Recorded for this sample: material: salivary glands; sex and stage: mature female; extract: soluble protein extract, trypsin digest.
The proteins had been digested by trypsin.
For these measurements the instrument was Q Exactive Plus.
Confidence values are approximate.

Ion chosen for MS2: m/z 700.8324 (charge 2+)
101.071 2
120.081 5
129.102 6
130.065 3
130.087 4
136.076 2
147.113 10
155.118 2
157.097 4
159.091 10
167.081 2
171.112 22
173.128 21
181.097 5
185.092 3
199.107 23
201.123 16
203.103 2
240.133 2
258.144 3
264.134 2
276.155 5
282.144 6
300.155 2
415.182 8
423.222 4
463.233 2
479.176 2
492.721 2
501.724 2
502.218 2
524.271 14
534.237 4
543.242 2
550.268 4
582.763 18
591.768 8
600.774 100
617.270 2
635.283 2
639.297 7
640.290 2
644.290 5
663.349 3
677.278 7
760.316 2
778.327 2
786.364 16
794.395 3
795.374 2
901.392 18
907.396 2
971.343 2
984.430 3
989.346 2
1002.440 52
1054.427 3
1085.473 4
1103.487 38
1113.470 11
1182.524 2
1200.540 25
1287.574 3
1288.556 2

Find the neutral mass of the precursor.
Mass (neutral) 1399.650 Da, computed as (m/z − 1.00728) × 2.

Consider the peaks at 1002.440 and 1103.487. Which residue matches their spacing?
Subtraction gives 101.047, which matches the residue mass of threonine (T) (101.048).

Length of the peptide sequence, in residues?
Number of residues: 12.

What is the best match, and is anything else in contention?
* LSPTTDFDTFEK, 99%

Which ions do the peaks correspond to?
120.08 Imm-F; 129.10 y1-H2O; 130.09 y1-NH3; 147.11 y1; 157.10 int. SP-CO; 167.08 int. SP-H2O; 171.11 int. PT-CO; 173.13 a2; 181.10 int. PT-H2O; 185.09 int. SP; 199.11 int. PT; 201.12 b2; 203.10 int. TT; 258.14 y2-H2O; 276.16 y2; 282.14 int. PTT-H2O; 300.16 int. PTT; 415.18 int. PTTD; 423.22 y3; 479.18 int. TDFD; 492.72 y8-H2O²⁺; 501.72 y8²⁺; 524.27 y4; 543.24 y9-H2O²⁺; 591.77 y10-H2O²⁺; 600.77 y10²⁺; 635.28 y11-H2O²⁺; 639.30 y5; 644.29 y11²⁺; 677.28 int. PTTDFD; 786.36 y6; 901.39 y7; 984.43 y8-H2O; 1002.44 y8; 1085.47 y9-H2O; 1103.49 y9; 1182.52 y10-H2O; 1200.54 y10; 1287.57 y11

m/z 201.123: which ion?
That peak, m/z 201.123, is b2: the first 2 residues (LS), charge 1+.

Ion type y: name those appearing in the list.
y1, y2, y3, y4, y5, y6, y7, y8, y9, y10 and y11.

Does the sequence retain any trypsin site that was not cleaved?
Missed cleavages: none.

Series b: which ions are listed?
b2.